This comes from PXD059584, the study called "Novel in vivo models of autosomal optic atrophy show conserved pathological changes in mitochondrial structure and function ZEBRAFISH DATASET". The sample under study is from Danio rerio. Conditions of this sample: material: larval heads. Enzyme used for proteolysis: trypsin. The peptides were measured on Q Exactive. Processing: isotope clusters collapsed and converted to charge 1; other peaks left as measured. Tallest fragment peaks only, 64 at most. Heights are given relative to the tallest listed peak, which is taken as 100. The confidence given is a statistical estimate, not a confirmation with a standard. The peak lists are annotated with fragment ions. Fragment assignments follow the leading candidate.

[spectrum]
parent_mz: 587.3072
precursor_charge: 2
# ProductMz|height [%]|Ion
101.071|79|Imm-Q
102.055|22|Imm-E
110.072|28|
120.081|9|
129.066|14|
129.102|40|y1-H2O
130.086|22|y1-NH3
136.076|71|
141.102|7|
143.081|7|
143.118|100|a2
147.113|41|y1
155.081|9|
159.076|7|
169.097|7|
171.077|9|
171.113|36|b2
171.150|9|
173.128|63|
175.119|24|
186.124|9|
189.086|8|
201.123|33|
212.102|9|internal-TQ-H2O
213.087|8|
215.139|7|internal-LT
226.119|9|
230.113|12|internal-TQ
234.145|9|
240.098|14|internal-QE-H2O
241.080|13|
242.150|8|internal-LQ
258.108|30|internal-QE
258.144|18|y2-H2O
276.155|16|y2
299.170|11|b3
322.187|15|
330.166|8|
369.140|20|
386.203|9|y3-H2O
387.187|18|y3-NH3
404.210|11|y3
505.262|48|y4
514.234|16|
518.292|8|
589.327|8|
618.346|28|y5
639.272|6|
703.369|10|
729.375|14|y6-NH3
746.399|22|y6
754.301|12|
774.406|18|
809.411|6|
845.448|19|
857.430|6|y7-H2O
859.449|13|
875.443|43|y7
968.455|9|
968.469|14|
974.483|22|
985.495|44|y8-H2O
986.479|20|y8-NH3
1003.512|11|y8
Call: GLQEQLTQEK, firm
Modified residues: none
Theoretical neutral mass: 1172.6037 Da
Cleavages seen: 8 of 9
Order taken from the database: G1-L2